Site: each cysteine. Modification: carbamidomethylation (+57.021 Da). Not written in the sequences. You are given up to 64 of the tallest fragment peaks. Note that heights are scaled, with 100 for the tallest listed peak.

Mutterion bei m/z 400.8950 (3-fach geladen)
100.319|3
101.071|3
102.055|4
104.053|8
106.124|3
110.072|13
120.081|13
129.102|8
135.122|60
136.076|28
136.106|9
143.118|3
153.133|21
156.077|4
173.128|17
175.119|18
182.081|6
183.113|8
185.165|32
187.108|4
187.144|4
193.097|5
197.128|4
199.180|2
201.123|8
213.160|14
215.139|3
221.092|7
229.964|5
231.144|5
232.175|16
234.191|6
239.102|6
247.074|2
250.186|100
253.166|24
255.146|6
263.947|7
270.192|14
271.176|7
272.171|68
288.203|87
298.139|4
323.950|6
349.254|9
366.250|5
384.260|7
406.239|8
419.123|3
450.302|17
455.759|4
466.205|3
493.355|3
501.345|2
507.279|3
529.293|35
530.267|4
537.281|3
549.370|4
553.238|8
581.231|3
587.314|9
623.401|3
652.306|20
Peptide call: VK(+6.02)GDMDVTVPK(+6.02)
Certainty: almost certain
Modified residues: a heavy SILAC label on K2 and a heavy SILAC label on K11; Formula: C39[13C]12H89N13O17S; Monoisotopic mass: 1199.6623 Da; Precursor mass error: +0.8 ppm; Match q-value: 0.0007; Precursor neutral mass: 1199.663 Da; Residues whose order the peaks leave open: V1-K2, G3-D4
Fragment assignments:
100.319|3 [?]
101.071|3 [?]
102.055|4 [?]
104.053|8 [immonium M]
106.124|3 [?]
110.072|13 [?]
120.081|13 [?]
129.102|8 [?]
135.122|60 [y1-H2O]
136.076|28 [?]
136.106|9 [y1-NH3]
143.118|3 [?]
153.133|21 [y1]
156.077|4 [?]
173.128|17 [?]
175.119|18 [?]
182.081|6 [?]
183.113|8 [?]
185.165|32 [?]
187.108|4 [?]
187.144|4 [?]
193.097|5 [?]
197.128|4 [?]
199.180|2 [?]
201.123|8 [?]
213.160|14 [?]
215.139|3 [?]
221.092|7 [?]
229.964|5 [?]
231.144|5 [?]
232.175|16 [y2-H2O]
234.191|6 [b2]
239.102|6 [?]
247.074|2 [?]
250.186|100 [y2]
253.166|24 [?]
255.146|6 [?]
263.947|7 [?]
270.192|14 [?]
271.176|7 [?]
272.171|68 [?]
288.203|87 [?]
298.139|4 [?]
323.950|6 [?]
349.254|9 [y3]
366.250|5 [?]
384.260|7 [?]
406.239|8 [b4]
419.123|3 [int GDMD]
450.302|17 [y4]
455.759|4 [?]
466.205|3 [?]
493.355|3 [?]
501.345|2 [?]
507.279|3 [?]
529.293|35 [?]
530.267|4 [?]
537.281|3 [b5]
549.370|4 [y5]
553.238|8 [?]
581.231|3 [?]
587.314|9 [?]
623.401|3 [?]
652.306|20 [b6]

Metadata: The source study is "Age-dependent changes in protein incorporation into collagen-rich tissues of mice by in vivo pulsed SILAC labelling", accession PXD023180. The sample analysed here came from Mus musculus. The sample: treatment: pulsed SILAC heavy lysine diet. Digestion was done with trypsin. Acquired with HCD fragmentation.